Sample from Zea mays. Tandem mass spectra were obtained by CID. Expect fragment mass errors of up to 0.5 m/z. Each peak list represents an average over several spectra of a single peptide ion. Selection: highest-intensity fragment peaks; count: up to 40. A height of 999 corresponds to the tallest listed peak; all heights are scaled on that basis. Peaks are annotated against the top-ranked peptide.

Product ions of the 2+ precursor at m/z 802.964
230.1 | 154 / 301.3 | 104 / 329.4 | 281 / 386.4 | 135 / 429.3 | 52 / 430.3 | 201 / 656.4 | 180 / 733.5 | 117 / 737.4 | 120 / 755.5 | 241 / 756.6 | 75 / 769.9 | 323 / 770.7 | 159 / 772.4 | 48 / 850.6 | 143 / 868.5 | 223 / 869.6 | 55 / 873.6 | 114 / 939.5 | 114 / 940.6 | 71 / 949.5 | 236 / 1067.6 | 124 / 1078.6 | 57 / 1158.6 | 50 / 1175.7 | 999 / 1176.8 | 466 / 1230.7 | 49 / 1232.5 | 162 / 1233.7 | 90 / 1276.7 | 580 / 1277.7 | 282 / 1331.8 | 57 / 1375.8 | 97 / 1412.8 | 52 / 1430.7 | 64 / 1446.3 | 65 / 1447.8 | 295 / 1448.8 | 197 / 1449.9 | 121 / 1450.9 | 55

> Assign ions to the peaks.
850.6 y7
949.5 y8 +V
1078.6 y9 +E
1175.7 y10 +P
1276.7 y11 +T
329.4 b1 +(tmt)-V
430.3 b2 +T
656.4 b4 +PE
755.5 b5 +V
868.5 b6 +I
939.5 b7 +A
1067.6 b8 +Q
1230.7 b9 +Y
1331.8 b10 +T
1430.7 b11 +V
1158.6 y10-NH3
1412.8 b11-H2O
301.3 a1
737.4 y6 or b5-H2O
756.6 b5 13C
869.6 b6 13C
940.6 b7 13C
1176.8 y10 13C
1277.7 y11 13C

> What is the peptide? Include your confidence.
(tmt)-VTPEVIAQYTVR (prob. 99%)